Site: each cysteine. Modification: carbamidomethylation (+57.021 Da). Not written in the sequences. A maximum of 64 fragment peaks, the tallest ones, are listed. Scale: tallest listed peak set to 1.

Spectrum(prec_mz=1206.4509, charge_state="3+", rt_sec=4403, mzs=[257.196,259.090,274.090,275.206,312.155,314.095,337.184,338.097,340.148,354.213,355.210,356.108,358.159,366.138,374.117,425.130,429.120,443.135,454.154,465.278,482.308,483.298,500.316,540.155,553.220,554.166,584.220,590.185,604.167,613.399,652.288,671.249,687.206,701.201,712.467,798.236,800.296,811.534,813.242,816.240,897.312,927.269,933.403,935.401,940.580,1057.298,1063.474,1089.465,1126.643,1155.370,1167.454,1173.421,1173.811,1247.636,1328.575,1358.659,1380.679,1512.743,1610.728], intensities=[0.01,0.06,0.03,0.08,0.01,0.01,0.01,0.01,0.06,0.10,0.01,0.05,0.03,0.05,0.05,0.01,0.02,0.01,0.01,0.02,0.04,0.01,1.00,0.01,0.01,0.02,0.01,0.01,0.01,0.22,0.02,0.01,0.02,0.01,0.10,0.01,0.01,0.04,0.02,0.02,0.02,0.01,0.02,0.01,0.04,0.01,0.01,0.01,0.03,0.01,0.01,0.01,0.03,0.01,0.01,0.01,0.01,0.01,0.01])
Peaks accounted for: 257.196 = y2-H2O, 259.090 = int EE, 275.206 = y2, 340.148 = b3-H2O, 354.213 = int PQK, 356.108 = int EED-H2O, 358.159 = b3, 374.117 = int EED, 482.308 = y4-H2O, 500.316 = y4, 584.220 = b5-H2O, 613.399 = y5, 671.249 = b6-H3PO4, 712.467 = y6, 800.296 = b7-H3PO4, 811.534 = y7, 940.580 = y8, 1126.643 = y10, 1380.679 = y12, 1512.743 = y14-H3PO4, 1610.728 = y14
Potential peptides: {"EVEEDS(ph)EDEEM(ox)SEDEEDDSS(ph)GEEVVIPQKK": "very low", "EVEEDS(ph)EDEEM(ox)SEDEEDDS(ph)SGEEVVIPQKK": "very low", "EVEEDSEDEEM(ox)S(ph)EDEEDDSS(ph)GEEVVIPQKK": "very low", "EVEEDSEDEEM(ox)S(ph)EDEEDDS(ph)SGEEVVIPQKK": "very low"}
Positional isomers that this scan does not fully resolve.
Precursor neutral mass: 3616.331 Da

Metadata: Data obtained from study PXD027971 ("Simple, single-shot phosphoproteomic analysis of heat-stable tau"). Species in the dataset: Macaca mulatta and Rattus norvegicus. Heat-stable (boiled, high salt, beta-mercaptoethanol) brain lysate; DTT or TCEP reduction, iodoacetamide alkylation, trypsin digestion, C18 desalting; total or TiO2-enriched phosphopeptides; nanoAcquity C18 140 min gradient, Q Exactive Plus, top-20 DDA HCD. Sample conditions: material: dorsolateral prefrontal cortex; time: 19.5 years of age; age group: aged, low tau phosphorylation; extract: heat-stable fraction, TiO2 phosphopeptide enrichment. Proteins were subjected to digestion with trypsin.